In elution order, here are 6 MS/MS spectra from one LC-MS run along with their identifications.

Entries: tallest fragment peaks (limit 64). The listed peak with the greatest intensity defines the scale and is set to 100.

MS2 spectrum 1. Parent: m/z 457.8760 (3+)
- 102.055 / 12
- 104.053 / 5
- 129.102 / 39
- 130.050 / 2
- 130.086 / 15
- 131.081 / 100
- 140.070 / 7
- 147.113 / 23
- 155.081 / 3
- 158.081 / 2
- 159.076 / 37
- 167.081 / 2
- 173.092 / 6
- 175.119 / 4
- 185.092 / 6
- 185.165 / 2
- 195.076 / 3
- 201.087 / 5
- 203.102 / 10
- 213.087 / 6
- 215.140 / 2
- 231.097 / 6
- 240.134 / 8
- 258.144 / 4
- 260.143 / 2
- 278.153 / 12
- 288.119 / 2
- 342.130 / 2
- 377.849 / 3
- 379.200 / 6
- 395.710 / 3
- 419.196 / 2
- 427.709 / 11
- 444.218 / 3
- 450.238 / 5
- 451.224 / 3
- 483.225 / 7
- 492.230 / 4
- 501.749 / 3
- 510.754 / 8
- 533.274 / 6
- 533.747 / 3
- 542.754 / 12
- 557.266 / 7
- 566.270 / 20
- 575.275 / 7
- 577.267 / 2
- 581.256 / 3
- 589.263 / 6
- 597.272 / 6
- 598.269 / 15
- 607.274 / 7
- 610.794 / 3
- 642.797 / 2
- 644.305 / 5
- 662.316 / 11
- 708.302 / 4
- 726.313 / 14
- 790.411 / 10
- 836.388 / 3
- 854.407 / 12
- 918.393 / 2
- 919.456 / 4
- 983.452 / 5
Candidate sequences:
- SAETEKEM(ox)ATMK | 0.99
Peak annotations:
y_1: 147.113
y_2: 278.153
y_3: 379.200
y_4: 450.238
y_5: 597.272
y_6: 726.313
y_7: 854.407
y_7++: 427.709
y_8: 983.452
y_8++: 492.230
y_9++: 542.754
y_10++: 607.274
y_11++: 642.797
b_2: 159.076
b_3: 288.119
y_1-H2O: 129.102
y_1-NH3: 130.086
y_2-H2O: 260.143
y_5-CH4SO: 533.274
y_6-CH4SO: 662.316
y_6-H2O: 708.302
y_7-CH4SO: 790.411
y_7-CH4SO++: 395.710
y_7-NH3++: 419.196
y_8-CH4SO: 919.456
y_8-H2O++: 483.225
y_9-CH4SO++: 510.754
y_9-H2O++: 533.747
y_10-CH4SO++: 575.275
y_10-H2O++: 598.269
y_11-CH4SO++: 610.794
a_2: 131.081
internal AT-H2O: 155.081
internal AT: 173.092
internal AE: 201.087
internal ET-CO: 203.102
internal ET-H2O: 213.087
internal ET: 231.097
internal EK-H2O: 240.134
internal EK: 258.144
imm. E: 102.055
imm. M: 104.053

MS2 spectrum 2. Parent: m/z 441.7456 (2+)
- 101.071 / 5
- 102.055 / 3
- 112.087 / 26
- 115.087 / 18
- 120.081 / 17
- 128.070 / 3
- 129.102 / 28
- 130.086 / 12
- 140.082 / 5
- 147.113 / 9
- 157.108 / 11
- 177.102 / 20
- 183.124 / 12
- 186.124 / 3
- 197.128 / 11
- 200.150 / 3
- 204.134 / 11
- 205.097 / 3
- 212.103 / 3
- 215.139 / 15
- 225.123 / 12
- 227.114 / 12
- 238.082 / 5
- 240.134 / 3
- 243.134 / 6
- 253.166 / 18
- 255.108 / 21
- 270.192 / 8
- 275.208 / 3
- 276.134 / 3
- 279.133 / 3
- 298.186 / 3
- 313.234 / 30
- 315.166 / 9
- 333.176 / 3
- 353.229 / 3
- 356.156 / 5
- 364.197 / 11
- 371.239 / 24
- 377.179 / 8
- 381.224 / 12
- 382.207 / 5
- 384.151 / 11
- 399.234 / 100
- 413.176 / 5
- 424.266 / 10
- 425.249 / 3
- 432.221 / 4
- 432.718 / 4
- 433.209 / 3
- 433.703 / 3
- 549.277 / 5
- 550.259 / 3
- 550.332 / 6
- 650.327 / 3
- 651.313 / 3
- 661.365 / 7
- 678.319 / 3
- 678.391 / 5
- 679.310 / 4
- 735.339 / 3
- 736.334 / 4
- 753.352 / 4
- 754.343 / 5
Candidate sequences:
- GFQFQKK | 0.90
Peak annotations:
y_1: 147.113
y_2: 275.208
y_4: 550.332
y_5: 678.391
b_2: 205.097
y_1-H2O: 129.102
y_1-NH3: 130.086
y_5-NH3: 661.365
a_2: 177.102
imm. Q: 101.071
imm. F: 120.081

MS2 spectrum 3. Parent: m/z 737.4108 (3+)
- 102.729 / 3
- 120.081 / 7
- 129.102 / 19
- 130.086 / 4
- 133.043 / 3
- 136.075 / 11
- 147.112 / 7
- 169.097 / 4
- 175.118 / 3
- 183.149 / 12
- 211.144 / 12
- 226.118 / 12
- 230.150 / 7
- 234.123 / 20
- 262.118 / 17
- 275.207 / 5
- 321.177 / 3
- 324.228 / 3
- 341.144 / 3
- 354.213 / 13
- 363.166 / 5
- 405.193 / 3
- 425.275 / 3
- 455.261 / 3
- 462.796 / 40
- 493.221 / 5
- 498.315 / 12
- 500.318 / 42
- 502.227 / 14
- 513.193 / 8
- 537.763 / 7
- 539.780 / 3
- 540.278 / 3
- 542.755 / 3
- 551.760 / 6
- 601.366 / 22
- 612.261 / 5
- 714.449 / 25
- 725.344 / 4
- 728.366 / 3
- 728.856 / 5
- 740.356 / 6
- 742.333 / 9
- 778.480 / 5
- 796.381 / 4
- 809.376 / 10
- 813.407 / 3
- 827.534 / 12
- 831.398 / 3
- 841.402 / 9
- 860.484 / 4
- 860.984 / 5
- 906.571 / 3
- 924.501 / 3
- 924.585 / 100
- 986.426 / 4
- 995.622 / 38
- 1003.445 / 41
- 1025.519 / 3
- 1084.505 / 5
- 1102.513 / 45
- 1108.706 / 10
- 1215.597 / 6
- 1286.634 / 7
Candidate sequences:
- NFTKPQDGDVIAPLITPQKK | 0.99
Peak annotations:
y_1: 147.112
y_2: 275.207
y_4: 500.318
y_5: 601.366
y_6: 714.449
y_7: 827.534
y_8: 924.585
y_8++: 462.796
y_9: 995.622
y_9++: 498.315
y_10: 1108.706
y_16++: 860.484
b_2: 262.118
b_3: 363.166
b_7: 831.398
b_9: 1003.445
b_9++: 502.227
b_10: 1102.513
b_10++: 551.760
b_11: 1215.597
b_12: 1286.634
y_1-H2O: 129.102
y_1-NH3: 130.086
y_8-H2O: 906.571
b_9-NH3: 986.426
b_9-H2O++: 493.221
b_10-H2O: 1084.505
b_10-H2O++: 542.755
a_2: 234.123
internal AP: 169.097
internal PL-CO: 183.149
internal PL: 211.144
internal PQ: 226.118
internal TK: 230.150
internal PLI: 324.228
internal PQD: 341.144
internal KPQ: 354.213
internal PLIT: 425.275
internal TKPQ: 455.261
internal PQDGD: 513.193
internal PQDGDV: 612.261
imm. F: 120.081
y_16++ M+1: 860.984

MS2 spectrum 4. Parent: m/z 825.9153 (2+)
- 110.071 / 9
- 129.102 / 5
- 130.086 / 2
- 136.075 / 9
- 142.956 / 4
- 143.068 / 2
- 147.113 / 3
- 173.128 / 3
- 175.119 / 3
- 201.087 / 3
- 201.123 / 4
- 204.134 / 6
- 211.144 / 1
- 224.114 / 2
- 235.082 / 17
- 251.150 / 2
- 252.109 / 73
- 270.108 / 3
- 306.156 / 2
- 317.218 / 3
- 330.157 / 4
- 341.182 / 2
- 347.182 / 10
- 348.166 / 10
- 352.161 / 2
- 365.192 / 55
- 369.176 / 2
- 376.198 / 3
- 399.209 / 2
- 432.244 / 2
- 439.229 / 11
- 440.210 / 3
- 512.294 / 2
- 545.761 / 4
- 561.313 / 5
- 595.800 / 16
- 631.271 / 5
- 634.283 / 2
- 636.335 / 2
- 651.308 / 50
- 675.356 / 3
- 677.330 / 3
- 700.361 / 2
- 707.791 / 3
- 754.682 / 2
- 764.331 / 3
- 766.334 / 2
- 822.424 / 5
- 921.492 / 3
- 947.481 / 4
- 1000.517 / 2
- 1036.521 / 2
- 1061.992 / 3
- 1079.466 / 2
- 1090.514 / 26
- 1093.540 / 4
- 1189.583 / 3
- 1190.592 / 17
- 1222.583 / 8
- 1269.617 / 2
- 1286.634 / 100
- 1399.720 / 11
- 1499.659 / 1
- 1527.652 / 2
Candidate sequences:
- NHLPVPNLDPDTYR | 0.99
Peak annotations:
y_1: 175.119
y_3: 439.229
y_5: 651.308
y_6: 766.334
y_7++: 440.210
y_9: 1090.514
y_9++: 545.761
y_10: 1189.583
y_11: 1286.634
y_12: 1399.720
y_12++: 700.361
b_2: 252.109
b_3: 365.192
b_5: 561.313
b_9: 1000.517
y_5-NH3: 634.283
y_11-NH3: 1269.617
b_2-NH3: 235.082
b_3-H2O: 347.182
b_3-NH3: 348.166
a_2: 224.114
internal LP: 211.144
internal HL: 251.150
internal PVPNLD: 636.335
imm. H: 110.071
imm. Y: 136.075

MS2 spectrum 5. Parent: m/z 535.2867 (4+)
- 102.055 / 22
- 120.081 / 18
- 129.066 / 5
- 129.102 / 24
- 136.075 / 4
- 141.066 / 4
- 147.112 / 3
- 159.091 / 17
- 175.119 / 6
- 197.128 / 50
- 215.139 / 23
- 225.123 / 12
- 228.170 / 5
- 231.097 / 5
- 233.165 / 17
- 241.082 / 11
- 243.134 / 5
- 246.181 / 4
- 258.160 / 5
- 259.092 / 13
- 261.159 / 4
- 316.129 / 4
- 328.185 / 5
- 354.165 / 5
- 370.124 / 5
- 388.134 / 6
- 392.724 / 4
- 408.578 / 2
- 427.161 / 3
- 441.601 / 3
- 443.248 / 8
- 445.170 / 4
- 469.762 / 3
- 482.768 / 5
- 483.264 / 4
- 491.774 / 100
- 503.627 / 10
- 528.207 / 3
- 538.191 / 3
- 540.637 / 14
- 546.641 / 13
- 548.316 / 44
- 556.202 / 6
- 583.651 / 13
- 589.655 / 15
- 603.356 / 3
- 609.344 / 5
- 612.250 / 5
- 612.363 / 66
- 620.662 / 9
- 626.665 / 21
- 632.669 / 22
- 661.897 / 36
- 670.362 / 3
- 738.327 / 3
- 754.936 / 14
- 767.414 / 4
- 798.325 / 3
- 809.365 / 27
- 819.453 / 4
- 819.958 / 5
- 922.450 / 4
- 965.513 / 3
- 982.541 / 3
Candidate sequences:
- ELEEEWVKLPTSAPRPTR | 0.99
Peak annotations:
y_1: 175.119
y_7++: 392.724
y_8++: 443.248
y_9: 982.541
y_9++: 491.774
y_9+++: 328.185
y_10++: 548.316
y_11++: 612.363
y_11+++: 408.578
y_12++: 661.897
y_12+++: 441.601
y_13++: 754.936
y_13+++: 503.627
y_14++: 819.453
y_14+++: 546.641
y_15+++: 589.655
y_16+++: 632.669
y_17+++: 670.362
b_2: 243.134
y_5-NH3: 609.344
y_7-NH3: 767.414
y_9-NH3: 965.513
y_9-H2O++: 482.768
y_9-NH3++: 483.264
y_11-H2O++: 603.356
b_2-H2O: 225.123
b_3-H2O: 354.165
b_5-H2O: 612.250
b_6-H2O: 798.325
a_1: 102.055
a_2: 215.139
internal VK: 228.170
internal EE-CO: 231.097
internal EE-H2O: 241.082
internal EE: 259.092
internal EW: 316.129
internal EEE-H2O: 370.124
internal EEE: 388.134
internal EEW-H2O: 427.161
internal EEW: 445.170
imm. W: 159.091
y_14++ M+1: 819.958

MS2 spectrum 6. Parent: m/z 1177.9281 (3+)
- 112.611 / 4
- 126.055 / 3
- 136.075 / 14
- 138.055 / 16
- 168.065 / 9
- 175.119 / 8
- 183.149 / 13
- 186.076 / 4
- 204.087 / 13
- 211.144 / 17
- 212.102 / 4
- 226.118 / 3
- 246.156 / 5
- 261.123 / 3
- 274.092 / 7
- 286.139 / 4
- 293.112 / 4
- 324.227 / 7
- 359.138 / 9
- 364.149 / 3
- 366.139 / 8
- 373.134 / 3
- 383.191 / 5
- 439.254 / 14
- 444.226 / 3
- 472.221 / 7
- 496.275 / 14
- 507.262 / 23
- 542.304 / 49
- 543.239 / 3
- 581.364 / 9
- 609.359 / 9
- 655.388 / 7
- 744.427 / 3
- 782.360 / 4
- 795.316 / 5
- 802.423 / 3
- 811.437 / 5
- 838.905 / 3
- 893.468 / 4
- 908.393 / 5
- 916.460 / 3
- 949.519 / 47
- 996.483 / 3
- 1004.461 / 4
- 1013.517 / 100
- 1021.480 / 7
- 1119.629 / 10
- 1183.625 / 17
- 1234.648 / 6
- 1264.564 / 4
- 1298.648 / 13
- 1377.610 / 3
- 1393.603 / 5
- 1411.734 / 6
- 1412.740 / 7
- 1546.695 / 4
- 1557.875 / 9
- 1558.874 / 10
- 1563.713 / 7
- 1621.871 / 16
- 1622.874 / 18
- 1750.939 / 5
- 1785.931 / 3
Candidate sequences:
- YEASTNELINEELGIAYPIIDGIPNM(ox)IPQAAR | 0.99
Peak annotations:
y_1: 175.119
y_2: 246.156
y_5: 542.304
y_6: 655.388
y_7: 802.423
y_8: 916.460
y_9: 1013.517
y_9++: 507.262
y_11: 1183.625
y_12: 1298.648
y_13: 1411.734
y_15: 1621.871
y_15++: 811.437
b_2: 293.112
b_3: 364.149
b_7: 795.316
b_8: 908.393
b_9: 1021.480
b_11: 1264.564
b_12: 1393.603
b_14: 1563.713
y_9-CH4SO: 949.519
y_9-NH3: 996.483
y_11-CH4SO: 1119.629
y_12-CH4SO: 1234.648
y_15-CH4SO: 1557.875
b_9-NH3: 1004.461
b_14-NH3: 1546.695
internal PI-CO: 183.149
internal PI: 211.144
internal PN: 212.102
internal PQ: 226.118
internal YP: 261.123
internal IDG: 286.139
internal PII: 324.227
internal PNM(ox): 359.138
internal NEE: 373.134
internal DGIP: 383.191
internal PIID: 439.254
internal IPNM(ox): 472.221
internal PIIDG: 496.275
internal PIIDGI: 609.359
imm. Y: 136.075
y_13 M+1: 1412.740
y_15-CH4SO M+1: 1558.874
y_15 M+1: 1622.874

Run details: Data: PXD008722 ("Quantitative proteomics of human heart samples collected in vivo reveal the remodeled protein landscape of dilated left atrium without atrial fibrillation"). organism=Homo sapiens. The digestion used trypsin. Mass spectrometer Q Exactive, fragmentation HCD.